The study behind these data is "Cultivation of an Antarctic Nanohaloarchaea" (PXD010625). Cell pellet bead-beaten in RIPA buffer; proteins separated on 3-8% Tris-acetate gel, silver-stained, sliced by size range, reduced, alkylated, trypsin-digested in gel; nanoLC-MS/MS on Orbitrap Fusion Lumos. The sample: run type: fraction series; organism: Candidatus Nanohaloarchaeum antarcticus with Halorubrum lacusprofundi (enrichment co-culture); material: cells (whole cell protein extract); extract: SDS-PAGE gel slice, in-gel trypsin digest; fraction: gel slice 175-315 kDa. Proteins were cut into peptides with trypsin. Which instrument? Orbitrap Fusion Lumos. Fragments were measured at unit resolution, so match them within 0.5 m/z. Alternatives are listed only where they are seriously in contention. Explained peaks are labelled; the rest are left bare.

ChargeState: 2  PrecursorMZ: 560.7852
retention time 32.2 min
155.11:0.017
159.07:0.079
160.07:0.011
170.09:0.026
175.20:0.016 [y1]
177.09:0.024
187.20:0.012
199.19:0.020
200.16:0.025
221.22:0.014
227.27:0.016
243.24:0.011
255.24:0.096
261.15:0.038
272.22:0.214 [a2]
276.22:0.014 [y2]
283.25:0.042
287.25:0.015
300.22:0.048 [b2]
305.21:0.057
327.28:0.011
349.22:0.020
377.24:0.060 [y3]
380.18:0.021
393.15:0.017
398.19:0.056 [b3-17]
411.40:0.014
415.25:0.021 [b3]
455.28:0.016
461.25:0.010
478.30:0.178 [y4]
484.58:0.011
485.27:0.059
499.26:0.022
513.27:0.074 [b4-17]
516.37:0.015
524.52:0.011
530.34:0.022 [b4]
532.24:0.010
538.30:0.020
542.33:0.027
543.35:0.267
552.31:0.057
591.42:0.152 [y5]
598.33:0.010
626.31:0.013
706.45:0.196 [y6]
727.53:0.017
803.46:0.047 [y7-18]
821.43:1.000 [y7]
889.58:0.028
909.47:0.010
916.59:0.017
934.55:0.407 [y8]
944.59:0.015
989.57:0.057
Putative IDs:
* WLDDLTTTR - 99%
Mods: none
Formula: C49H77N13O17
Calculated monoisotopic mass: 1119.5560 Da
Explained intensity: 66%
Backbone bonds with an ion: 8 of 8
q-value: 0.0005
Order not fixed by the main ion series: none